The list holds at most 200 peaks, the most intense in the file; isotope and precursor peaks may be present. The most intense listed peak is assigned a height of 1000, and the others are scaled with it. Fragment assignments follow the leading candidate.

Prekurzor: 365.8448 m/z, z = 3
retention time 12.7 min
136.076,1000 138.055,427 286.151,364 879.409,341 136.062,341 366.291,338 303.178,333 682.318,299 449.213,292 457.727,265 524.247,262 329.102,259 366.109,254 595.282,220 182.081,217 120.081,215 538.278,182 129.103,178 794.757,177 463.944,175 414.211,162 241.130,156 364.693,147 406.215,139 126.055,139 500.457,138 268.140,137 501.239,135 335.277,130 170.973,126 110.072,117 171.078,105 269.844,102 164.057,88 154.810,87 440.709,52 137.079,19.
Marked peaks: 182.081 = y1 +Y; 524.247 = y4 +REG; 595.282 = y5 +A; 682.318 = y6 +S; 286.151 = b2 +RE; 414.211 = b3 +Q; 501.239 = b4 +S; 457.727 = b8^2; 268.140 = b2-H2O; 449.213 = b8-NH3^2; 136.076 = immonium Y; 137.079 = immonium Y+i
Putative IDs:
#1 REQSAREGY, 99%
Chemical formula: C44H70N16O17
Calculated monoisotopic mass: 1094.5105 Da
Precursor mass error: +1.9 ppm
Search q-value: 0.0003
Precursor neutral mass: 1094.513 Da
Stretches of unproven order: R1-E2, R6-G8

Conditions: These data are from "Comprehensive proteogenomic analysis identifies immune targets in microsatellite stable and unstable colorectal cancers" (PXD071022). Sample species: Homo sapiens. The sample: material: primary tumor tissue (large intestine); clinical group: colorectal adenocarcinoma; extract: HLA class I peptides (W6/32 immunoprecipitation). Protease treatment was omitted before the peptides were measured. For these measurements the instrument was Orbitrap Ascend.